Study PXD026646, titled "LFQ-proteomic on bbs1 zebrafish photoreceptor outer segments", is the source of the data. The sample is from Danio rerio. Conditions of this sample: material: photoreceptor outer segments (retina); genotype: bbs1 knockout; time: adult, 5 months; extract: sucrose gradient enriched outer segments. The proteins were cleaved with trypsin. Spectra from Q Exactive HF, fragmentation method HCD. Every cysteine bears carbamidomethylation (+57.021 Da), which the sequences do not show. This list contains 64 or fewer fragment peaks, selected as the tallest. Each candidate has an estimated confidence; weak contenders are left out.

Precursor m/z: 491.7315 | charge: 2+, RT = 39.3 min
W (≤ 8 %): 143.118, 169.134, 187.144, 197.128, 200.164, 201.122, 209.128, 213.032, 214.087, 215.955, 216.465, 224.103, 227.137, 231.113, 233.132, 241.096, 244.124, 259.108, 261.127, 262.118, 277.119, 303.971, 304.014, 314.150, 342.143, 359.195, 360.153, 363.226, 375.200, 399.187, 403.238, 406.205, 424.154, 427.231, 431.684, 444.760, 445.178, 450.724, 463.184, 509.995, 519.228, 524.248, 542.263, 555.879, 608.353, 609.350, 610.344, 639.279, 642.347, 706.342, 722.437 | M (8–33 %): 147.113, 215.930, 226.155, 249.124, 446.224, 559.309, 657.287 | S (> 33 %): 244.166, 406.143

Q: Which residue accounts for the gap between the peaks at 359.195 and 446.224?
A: The spacing of 87.029 matches serine (S), whose residue mass is 87.032.

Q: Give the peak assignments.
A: 147.113 = y1, 201.122 = internal IS, 226.155 = y2-H2O, 227.137 = y2-NH3, 233.132 = internal M(+15.99)I-CO, 244.166 = y2, 249.124 = a2, 259.108 = b2-H2O, 261.127 = internal M(+15.99)I, 277.119 = b2, 359.195 = y3, 360.153 = b3-CH4SO, 406.143 = b3-H2O, 424.154 = b3, 446.224 = y4, 463.184 = internal M(+15.99)ISD, 519.228 = b4-H2O, 559.309 = y5, 642.347 = y6-CH4SO, 706.342 = y6

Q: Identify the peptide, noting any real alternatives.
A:
  EFM(+15.99)ISDPK | 0.99